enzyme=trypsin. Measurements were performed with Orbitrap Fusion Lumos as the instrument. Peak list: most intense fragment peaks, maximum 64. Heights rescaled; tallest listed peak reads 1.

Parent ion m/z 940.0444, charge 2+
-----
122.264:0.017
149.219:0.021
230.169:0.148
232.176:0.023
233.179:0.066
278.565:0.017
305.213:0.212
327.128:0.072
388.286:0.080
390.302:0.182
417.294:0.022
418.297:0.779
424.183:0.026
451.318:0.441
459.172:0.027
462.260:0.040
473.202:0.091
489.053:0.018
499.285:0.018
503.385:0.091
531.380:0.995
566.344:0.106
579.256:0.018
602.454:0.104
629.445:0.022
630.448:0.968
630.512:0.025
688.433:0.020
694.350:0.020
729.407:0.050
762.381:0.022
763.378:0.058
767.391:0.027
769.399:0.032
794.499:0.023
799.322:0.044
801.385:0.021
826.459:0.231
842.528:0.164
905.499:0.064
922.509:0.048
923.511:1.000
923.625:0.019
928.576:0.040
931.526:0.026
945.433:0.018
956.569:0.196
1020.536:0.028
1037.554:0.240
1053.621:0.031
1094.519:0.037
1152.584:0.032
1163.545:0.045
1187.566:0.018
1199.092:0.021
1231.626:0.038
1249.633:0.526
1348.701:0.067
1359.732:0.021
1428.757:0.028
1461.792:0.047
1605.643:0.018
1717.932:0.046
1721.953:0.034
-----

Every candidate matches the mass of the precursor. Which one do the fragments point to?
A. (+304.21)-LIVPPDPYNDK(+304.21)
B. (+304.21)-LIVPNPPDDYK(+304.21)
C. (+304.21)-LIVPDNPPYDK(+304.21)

Candidate C.

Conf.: 99%
Peak annotations: 451.318 = y1 +K(+304.21), 566.344 = y2 +D, 729.407 = y3 +Y, 826.459 = y4 +P, 923.511 = y5 +P, 462.260 = y5++, 1037.554 = y6 +N, 1152.584 = y7 +D, 1249.633 = y8 +P, 1348.701 = y9 +V, 1461.792 = y10 +I, 418.297 = b1 +(+304.21)-L, 531.380 = b2 +I, 630.448 = b3 +V, 842.528 = b5 +PD, 956.569 = b6 +N, 1053.621 = b7 +P, 1428.757 = b10 +PYD, 905.499 = y5-H2O, 1020.536 = y6-NH3, 1231.626 = y8-H2O, 390.302 = a1, 503.385 = a2, 602.454 = a3, 928.576 = a6, 931.526 = prec-NH3++, 327.128 = int(PDN), 424.183 = int(PDNP), 473.202 = int(PPYD), 305.213 = cleaved tag